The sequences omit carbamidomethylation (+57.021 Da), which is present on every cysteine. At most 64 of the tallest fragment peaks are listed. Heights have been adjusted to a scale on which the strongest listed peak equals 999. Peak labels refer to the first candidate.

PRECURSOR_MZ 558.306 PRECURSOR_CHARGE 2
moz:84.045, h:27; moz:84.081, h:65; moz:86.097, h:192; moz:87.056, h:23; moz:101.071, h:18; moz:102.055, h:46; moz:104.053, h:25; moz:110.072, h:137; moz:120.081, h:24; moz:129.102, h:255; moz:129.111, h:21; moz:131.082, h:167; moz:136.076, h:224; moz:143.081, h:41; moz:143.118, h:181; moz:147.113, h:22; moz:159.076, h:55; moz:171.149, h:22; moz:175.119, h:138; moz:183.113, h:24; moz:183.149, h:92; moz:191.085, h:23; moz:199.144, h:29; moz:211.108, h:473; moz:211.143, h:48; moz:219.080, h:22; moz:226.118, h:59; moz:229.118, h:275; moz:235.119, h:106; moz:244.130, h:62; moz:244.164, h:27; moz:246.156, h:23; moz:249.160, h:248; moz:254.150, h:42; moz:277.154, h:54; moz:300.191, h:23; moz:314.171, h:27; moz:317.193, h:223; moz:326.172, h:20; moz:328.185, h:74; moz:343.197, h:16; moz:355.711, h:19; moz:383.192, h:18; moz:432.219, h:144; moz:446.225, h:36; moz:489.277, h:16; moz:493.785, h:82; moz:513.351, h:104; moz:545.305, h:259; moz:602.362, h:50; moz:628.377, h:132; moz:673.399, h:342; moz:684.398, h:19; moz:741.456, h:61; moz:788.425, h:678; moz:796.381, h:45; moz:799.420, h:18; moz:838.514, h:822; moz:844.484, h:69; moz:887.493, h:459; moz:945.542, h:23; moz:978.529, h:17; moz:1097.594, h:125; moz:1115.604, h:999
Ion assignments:
175.119 → y1
246.156 → y2
317.193 → y3
432.219 → y4
545.305 → y5
673.399 → y6
788.425 → y7
887.493 → y8
493.785 → y9(2+)
229.118 → b2
328.185 → b3
684.398 → b6
799.420 → b7
211.108 → b2-H2O
277.154 → b5-H2O(2+)
102.055 → a1
300.191 → a3
1115.604 → prec
143.081 → int AA
171.149 → int VV-CO
199.144 → int VV
244.130 → int DK
314.171 → int VVD
343.197 → int VDK
84.081 → Imm-K-NH3
86.097 → Imm-L/I
Best match: [Acetyl]-SVVDKLDAAR
Confidence in the match: confident
Mods: acetylation on the N-terminus
Elemental formula: C47H82N14O17
Calculated monoisotopic mass: 1114.5982 Da
Bond coverage: 9 of 9
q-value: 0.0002
Order not fixed by the main ion series: none

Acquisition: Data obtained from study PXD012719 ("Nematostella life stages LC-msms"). Sample from Nematostella vectensis. Proteins were digested with trypsin. Acquisition was done on Q Exactive. These are deconvoluted peaks, so an ion of higher charge, the precursor included, can appear at its 1+ m/z.